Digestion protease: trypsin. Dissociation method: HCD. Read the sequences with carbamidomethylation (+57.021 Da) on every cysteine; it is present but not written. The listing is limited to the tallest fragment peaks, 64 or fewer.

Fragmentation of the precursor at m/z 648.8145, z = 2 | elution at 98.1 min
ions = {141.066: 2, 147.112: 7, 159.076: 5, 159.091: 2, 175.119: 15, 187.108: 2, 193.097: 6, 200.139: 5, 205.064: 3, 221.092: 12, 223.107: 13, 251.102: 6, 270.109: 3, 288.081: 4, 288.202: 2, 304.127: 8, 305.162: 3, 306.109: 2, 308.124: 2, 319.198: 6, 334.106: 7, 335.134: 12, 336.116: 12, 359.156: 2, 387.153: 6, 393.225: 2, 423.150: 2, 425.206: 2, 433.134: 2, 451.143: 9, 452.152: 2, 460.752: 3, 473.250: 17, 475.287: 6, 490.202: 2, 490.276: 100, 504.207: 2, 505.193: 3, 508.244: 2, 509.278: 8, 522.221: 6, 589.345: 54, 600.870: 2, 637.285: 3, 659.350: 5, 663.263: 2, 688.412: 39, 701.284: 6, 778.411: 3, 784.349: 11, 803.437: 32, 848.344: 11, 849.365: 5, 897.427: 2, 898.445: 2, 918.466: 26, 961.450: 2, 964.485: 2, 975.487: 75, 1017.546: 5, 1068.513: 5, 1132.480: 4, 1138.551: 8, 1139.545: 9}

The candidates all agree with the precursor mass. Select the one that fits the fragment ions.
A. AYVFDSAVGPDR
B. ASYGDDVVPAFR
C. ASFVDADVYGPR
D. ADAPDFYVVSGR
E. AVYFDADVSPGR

Option B: ASYGDDVVPAFR.

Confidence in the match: near certain
Marked peaks: 141.07 b2-H2O; 159.08 b2; 175.12 y1; 193.10 internal YG-CO; 221.09 internal YG; 223.11 internal SY-CO; 251.10 internal SY; 288.08 internal GDD; 304.13 b3-H2O; 305.16 y2-NH3; 308.12 internal SYG; 336.12 internal YGD; 387.15 internal GDDV; 393.23 y3; 423.15 internal SYGD; 451.14 internal YGDD; 473.25 y4-NH3; 490.28 y4; 589.35 y5; 688.41 y6; 803.44 y7; 918.47 y8; 975.49 y9; 1138.55 y10; 1139.55 y10 isotope